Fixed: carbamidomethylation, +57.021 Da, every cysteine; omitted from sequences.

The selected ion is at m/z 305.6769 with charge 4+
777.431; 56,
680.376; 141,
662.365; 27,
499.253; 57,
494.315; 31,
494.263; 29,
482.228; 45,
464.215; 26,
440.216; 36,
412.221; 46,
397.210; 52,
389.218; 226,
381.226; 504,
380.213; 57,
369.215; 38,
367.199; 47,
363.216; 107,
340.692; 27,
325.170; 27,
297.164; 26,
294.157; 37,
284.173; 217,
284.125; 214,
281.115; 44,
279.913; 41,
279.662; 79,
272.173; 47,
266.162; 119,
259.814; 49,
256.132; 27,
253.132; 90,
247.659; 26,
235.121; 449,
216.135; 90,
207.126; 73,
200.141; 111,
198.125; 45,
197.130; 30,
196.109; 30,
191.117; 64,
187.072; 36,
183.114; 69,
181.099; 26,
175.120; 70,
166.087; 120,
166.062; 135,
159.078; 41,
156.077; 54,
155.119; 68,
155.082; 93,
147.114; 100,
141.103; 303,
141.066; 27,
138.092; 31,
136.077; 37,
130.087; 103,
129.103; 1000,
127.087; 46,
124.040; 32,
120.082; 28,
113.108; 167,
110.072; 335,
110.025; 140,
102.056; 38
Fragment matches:
- 102.056: immonium E
- 110.072: immonium H
- 129.103: y(1)-H2O+
- 130.087: y(1)-NH3+
- 147.114: y(1)+
- 191.117: y(3)++
- 200.141: a(2)+
- 247.659: y(4)++
- 259.814: y(7)+++
- 266.162: y(2)-H2O+
- 284.125: int. PGE
- 284.173: y(2)+
- 340.692: y(6)++
- 363.216: y(3)-H2O+
- 369.215: y(10)+++
- 380.213: y(7)-H2O++
- 381.226: y(3)+
- 389.218: y(7)++
- 397.210: int. PGEI
- 412.221: int. KPGE
- 494.263: int. PGEIP
- 494.315: y(4)+
- 662.365: y(6)-H2O+
- 680.376: y(6)+
- 777.431: y(7)+
Rank 1: NLSKPGEIPHK (very strong, 99%)
Modified residues: none
Elemental formula: C54H90N16O16
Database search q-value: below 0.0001
Protein: Mitochondrial aspartate-glutamate transporter AGC1 (AGC1, Q5AL11)
Neutral mass: 1218.678 Da

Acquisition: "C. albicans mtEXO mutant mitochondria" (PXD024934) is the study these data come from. The sample was sourced from Candida albicans. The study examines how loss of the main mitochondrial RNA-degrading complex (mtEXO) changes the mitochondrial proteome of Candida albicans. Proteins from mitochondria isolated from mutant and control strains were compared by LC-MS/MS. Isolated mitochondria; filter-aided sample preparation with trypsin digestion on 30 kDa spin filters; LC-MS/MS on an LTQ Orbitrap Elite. Sample conditions: material: isolated mitochondria; extract: FASP trypsin digest. Protein digestion was performed with trypsin. Recorded with HCD fragmentation (instrument: LTQ Orbitrap Elite).